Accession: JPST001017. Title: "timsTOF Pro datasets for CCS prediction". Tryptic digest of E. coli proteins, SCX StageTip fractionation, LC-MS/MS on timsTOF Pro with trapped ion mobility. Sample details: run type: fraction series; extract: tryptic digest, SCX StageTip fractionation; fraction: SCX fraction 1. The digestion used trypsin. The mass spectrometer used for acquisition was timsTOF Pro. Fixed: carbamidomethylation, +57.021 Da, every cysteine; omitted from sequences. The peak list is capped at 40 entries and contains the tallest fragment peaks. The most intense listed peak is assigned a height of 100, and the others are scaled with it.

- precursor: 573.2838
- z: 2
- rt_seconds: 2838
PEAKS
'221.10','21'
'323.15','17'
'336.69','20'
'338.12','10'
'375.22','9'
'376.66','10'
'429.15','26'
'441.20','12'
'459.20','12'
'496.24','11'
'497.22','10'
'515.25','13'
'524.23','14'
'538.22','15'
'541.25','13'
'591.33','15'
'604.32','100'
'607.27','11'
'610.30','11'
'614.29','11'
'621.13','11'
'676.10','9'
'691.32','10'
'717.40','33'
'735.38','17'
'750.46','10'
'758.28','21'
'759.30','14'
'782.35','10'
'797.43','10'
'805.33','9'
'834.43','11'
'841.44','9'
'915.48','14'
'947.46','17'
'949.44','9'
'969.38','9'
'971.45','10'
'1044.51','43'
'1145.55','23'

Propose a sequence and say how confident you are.
TPDDLPAFNR
Conf.: high, 99%
Alternatives: -

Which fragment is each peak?
b4 = 429.15, internal-PDDL = 441.20, b5-H2O = 524.23, y5 = 604.32, y6 = 717.40, y8 = 947.46, b9 = 971.45, y9 = 1044.51, precursor = 1145.55

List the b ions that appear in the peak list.
b4 and b9.

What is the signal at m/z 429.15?
The identity of the m/z 429.15 peak is b4: the first 4 residues (TPDD), charge 1+.

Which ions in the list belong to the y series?
y5, y6, y8 and y9.

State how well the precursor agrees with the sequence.
Expected m/z 573.2829; deviation +1.5 ppm.